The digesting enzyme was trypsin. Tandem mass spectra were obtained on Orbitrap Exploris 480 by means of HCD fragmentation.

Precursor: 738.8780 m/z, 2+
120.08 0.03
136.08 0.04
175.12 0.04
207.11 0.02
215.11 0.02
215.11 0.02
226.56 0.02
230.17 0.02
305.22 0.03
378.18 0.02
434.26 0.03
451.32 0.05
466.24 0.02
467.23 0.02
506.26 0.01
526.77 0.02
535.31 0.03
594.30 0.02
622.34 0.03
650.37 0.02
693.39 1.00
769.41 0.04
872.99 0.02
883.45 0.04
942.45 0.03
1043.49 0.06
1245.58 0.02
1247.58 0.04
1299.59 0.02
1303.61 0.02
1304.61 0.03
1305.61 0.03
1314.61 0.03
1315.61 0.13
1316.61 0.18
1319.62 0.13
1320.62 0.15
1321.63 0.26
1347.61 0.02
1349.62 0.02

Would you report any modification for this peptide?
Yes, modified as follows: a TMTpro tag on the N-terminus.

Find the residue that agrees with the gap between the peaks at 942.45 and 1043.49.
The gap equals 101.04 and corresponds to threonine (T), which has a residue mass of 101.05.

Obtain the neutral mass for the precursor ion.
1475.741 Da, the result of (m/z minus 1.00728) times 2.

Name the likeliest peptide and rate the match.
#1 [TMTpro]-ETSFNQAYGR, 99%

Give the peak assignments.
* 175.12 = y1
* 466.24 = y4
* 594.30 = y5
* 942.45 = y8
* 1043.49 = y9
* 434.26 = b1
* 535.31 = b2
* 622.34 = b3
* 769.41 = b4
* 883.45 = b5
* 215.11 = y2-NH3
* 378.18 = y3-NH3
* 120.08 = imm. F
* 136.08 = imm. Y
* 305.22 = tag ion

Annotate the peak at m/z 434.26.
The ion b1 accounts for m/z 434.26: the first residue (E), charge 1+.

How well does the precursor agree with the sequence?
Error +5.8 ppm vs. calculated m/z 738.8737.

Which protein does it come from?
Serine/threonine-protein kinase mTOR (Mtor, Q9JLN9), residues 2067 to 2076.